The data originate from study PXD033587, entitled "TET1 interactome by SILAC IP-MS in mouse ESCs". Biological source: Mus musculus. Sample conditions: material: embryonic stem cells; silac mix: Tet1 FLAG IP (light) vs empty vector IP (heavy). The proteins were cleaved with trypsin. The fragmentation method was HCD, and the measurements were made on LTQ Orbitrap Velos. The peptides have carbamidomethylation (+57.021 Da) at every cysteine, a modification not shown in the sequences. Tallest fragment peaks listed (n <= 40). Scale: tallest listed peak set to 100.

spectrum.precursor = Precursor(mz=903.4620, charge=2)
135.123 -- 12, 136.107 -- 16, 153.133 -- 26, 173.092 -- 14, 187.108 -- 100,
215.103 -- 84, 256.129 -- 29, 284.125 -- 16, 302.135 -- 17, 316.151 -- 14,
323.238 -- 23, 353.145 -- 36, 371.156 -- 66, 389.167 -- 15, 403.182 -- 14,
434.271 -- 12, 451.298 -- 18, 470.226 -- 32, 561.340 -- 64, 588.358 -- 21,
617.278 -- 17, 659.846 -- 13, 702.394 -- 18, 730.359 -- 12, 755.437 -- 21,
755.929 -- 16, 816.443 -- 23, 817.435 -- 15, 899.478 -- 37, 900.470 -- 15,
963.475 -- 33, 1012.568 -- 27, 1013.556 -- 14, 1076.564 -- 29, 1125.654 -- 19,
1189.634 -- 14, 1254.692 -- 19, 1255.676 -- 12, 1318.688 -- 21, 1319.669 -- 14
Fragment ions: y1 (153.133), y3 (323.238), y4 (451.298), y5 (588.358), y6 (702.394), y7 (816.443), y8 (963.475), y9 (1076.564), y10 (1189.634), y11 (1318.688), y11^2 (659.846), b2 (215.103), b3 (302.135), b4 (389.167), b6 (617.278), b7 (730.359), y1-H2O (135.123), y1-NH3 (136.107), y4-NH3 (434.271), y8-CH4SO (899.478), y9-CH4SO (1012.568), y10-CH4SO (1125.654), y11-CH4SO (1254.692), b3-H2O (284.125), b4-H2O (371.156), b5-H2O (470.226), a2 (187.108), internal SVE (316.151), internal SSVE (403.182)
Peptide: DVSSVELLM[+15.9949]NNHQGIK[+6.0201]
Posterior probability: 99%
Mods: oxidation on M9 and a heavy SILAC label on K16
Molecular formula: C69[13C]6H126N22O27S
Intensity explained: 75%
Bond coverage: 13 of 15
Protein match: Spectrin beta chain, non-erythrocytic 1 (Sptbn1, Q62261)
Neutral mass: 1804.909 Da